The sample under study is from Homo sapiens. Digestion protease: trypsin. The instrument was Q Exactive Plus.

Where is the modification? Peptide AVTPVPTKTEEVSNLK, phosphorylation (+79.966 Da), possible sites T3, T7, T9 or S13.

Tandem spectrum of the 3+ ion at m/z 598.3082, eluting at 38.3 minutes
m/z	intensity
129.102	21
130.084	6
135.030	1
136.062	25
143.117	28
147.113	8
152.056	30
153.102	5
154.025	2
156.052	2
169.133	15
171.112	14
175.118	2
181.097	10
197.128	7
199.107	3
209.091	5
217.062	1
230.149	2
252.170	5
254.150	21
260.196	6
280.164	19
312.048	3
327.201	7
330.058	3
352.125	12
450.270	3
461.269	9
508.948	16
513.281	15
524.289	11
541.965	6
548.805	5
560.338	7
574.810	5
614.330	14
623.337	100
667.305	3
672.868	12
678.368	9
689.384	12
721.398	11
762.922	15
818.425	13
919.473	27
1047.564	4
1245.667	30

T3 is the modified position, so the peptide reads AVT(+79.97)PVPTKTEEVSNLK. A fit to y11++ at 623.337, y12++ at 672.868 and y11 at 1245.667 is obtained with T3 and not with T7. T3 accounts for y11++ at 623.337, y8 at 919.473 and y11 at 1245.667, which T9 cannot do. The ion evidence from y11++ at 623.337, y8 at 919.473 and y11 at 1245.667 matches a modified T3 and not a modification on S13.

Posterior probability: 99%
Fragment matches: y1-H2O = 129.102; y1-NH3 = 130.084; a2 = 143.117; y1 = 147.113; b2-H2O = 153.102; int. PV-CO = 169.133; b2 = 171.112; int. PT-H2O = 181.097; int. PV = 197.128; int. PT = 199.107; int. TK = 230.149; b3-H3PO4 = 254.150; y2 = 260.196; int. PTK = 327.201; b3 = 352.125; b5-H3PO4 = 450.270; y4 = 461.269; y9++ = 524.289; y5 = 560.338; y10++ = 574.810; y11-H2O++ = 614.330; y11++ = 623.337; y12++ = 672.868; y6 = 689.384; y13++ = 721.398; y14-H3PO4++ = 762.922; y7 = 818.425; y8 = 919.473; y9 = 1047.564; y11 = 1245.667